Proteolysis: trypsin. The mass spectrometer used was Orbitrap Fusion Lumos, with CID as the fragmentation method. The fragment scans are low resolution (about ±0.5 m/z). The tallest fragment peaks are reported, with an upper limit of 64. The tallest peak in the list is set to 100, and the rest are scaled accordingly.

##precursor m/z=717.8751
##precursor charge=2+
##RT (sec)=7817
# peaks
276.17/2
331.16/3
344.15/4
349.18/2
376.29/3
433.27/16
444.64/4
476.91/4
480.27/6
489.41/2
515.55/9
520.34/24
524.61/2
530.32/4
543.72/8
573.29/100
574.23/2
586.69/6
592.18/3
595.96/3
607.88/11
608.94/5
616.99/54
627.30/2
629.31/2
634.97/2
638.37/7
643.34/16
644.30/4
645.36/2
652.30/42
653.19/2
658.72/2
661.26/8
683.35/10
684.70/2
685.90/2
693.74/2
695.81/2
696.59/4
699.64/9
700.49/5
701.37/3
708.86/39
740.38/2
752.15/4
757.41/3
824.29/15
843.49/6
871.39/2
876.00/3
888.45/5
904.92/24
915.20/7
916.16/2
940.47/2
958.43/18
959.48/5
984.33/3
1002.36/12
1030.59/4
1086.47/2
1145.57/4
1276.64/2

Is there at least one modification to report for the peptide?
The answer is yes: a TMT 6/10/11-plex tag on the N-terminus.

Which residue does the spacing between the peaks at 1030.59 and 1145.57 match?
Taking the difference yields 114.98, in agreement with aspartate (D), residue mass 115.03.

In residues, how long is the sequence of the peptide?
Its length is 11 residues.

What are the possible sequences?
(+229.16)-REELMAADSAL 99%

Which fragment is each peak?
ion	m/z
b2	515.55
b4	757.41
b5	888.45
b7	1030.59
b8	1145.57
b8^2	573.29
b9^2	616.99
b10^2	652.30
b3-NH3	627.30
b4-NH3	740.38
b9-H2O^2	607.88
b10-H2O^2	643.34
p-H2O^2	708.86